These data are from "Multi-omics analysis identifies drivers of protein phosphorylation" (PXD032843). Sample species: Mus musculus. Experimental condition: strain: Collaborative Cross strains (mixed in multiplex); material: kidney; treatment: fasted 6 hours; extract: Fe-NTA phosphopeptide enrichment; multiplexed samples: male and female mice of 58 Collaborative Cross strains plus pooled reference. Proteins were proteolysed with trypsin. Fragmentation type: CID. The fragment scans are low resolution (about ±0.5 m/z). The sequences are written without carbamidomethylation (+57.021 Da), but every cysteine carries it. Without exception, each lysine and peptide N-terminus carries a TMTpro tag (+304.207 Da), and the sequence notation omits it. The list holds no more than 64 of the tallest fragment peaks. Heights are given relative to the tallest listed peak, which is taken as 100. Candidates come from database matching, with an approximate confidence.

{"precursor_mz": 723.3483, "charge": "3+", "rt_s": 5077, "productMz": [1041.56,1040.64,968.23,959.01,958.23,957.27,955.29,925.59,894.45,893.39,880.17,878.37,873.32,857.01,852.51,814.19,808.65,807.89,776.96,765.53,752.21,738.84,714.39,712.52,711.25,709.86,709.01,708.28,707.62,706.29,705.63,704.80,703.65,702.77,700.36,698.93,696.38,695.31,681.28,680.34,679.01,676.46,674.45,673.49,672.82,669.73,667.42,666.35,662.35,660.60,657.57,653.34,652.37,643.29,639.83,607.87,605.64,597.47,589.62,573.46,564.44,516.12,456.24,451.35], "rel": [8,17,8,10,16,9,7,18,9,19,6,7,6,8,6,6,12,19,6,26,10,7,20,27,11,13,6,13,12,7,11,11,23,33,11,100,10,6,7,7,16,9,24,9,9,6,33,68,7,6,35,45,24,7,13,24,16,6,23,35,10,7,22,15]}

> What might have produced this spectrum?
MFS[Phospho]LQHDCVPLPPSR, probability 99%

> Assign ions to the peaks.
{"y6": 666.35, "y11++ or b8-H3PO4++": 653.34, "b7-H3PO4++": 573.46, "y6 isotope": 667.42, "b8++ or b9-H3PO4++": 702.77, "y7 or b4-H3PO4": 765.53, "b3-H3PO4": 652.37, "y10++": 589.62, "y4": 456.24, "b11-H3PO4++": 807.89, "y8": 925.59, "y9": 1040.64, "y12++": 709.86, "b9++": 752.21, "y9 isotope": 1041.56, "b6-H3PO4++": 516.12}

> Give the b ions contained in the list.
b9.

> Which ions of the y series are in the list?
y4, y6, y8, y9, y10 and y12.

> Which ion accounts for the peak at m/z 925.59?
The peak at m/z 925.59 is assigned to y8, which represents the last 8 residues (CVPLPPSR), charge 1+.